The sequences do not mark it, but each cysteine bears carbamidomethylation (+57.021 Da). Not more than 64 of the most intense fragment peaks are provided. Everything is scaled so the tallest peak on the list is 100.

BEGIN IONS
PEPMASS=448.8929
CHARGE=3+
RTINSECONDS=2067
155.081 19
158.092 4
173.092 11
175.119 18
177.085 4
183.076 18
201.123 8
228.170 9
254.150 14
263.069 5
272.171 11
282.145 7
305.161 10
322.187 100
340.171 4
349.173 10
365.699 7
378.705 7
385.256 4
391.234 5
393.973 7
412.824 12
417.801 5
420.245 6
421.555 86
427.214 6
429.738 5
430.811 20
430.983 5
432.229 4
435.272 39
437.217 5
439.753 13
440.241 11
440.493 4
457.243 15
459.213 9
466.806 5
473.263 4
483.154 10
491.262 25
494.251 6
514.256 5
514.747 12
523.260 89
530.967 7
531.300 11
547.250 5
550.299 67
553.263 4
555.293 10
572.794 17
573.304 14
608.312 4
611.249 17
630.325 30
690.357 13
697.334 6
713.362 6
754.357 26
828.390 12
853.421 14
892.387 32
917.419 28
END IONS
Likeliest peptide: EAVKYGM[Oxidation]DIFR (firm, 99%)
Mods: oxidation on M7
Formula: C60H93N15O18S
Precursor error: +1.9 ppm
Bonds covered: 10 of 10
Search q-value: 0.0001
Protein match: pyruvate carboxylase (TGME49_284190, S8F846)
Protein positions: 879-889
Organism: Toxoplasma gondii
Precursor neutral mass: 1343.657 Da
Fragment matches: 322.187 y2 | 523.260 y8^2+ | 550.299 y4 | 435.272 y3 | 892.387 b8-H2O | 630.325 b6-H2O | 917.419 y7 | 754.357 y6 | 491.262 y8-CH4SO^2+ | 183.076 b2-H2O | 175.119 y1 | 572.794 y9^2+ | 573.304 b5-H2O | 853.421 y7-CH4SO | 690.357 y6-CH4SO | 514.747 y8-NH3^2+ | 173.092 a2 | 349.173 y5^2+ | 483.154 YGM[Oxidation]D internal | 305.161 y2-NH3 | 228.170 VK internal | 459.213 y7^2+ | 282.145 b3-H2O | 697.334 y5 | 427.214 y7-CH4SO^2+ | 263.069 M[Oxidation]D internal | 514.256 y8-H2O^2+ | 391.234 VKY internal | 608.312 y10^2+ | 158.092 y1-NH3

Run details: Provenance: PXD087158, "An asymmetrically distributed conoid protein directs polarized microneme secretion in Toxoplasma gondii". Material from Toxoplasma gondii ME49 was analysed. Sample details: extract: streptavidin enrichment of biotinylated proteins, in-gel tryptic digest. The proteins underwent trypsin digestion.